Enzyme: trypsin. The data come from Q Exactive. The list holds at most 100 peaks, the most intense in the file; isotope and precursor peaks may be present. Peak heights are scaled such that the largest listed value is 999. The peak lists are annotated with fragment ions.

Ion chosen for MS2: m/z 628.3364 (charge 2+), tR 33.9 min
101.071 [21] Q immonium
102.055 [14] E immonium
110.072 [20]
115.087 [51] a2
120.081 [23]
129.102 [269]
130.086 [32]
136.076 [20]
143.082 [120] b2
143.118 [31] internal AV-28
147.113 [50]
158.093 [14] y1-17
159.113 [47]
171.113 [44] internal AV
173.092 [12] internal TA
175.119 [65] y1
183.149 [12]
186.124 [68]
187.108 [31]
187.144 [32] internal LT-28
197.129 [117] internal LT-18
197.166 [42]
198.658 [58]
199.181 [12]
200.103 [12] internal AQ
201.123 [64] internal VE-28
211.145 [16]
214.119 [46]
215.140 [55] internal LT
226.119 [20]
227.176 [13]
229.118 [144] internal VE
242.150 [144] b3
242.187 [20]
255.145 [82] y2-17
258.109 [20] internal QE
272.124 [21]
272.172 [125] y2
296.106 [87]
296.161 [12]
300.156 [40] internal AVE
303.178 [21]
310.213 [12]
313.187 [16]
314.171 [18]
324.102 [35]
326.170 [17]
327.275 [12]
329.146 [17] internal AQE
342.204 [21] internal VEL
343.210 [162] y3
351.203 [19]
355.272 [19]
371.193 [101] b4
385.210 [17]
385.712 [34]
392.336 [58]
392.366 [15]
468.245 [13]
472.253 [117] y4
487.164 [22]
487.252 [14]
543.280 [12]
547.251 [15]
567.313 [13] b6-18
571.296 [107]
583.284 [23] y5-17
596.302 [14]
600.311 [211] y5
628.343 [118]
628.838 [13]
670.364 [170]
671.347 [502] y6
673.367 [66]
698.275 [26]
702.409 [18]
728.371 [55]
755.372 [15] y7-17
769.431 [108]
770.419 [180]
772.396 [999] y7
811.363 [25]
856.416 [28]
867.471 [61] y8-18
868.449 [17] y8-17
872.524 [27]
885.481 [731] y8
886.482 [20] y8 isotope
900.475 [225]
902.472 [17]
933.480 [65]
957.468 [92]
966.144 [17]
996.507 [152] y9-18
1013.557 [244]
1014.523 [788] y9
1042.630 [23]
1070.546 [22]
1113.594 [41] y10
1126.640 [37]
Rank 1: AAVELTAQEAPR
Estimated confidence: 0.99
Could also be: none close
Modifications: none
Mass error: +1.1 ppm
Intensity explained: 64%
Backbone bonds with an ion: 10 of 11
Looks chimeric with: KIIMVVGGGGPAR (2+, m/z 627.87): 242.187: b2, 355.272: b3, 571.296: y7, 670.364: y8, 769.431: y9, 900.475: y10, 1013.557: y11, 1126.640: y12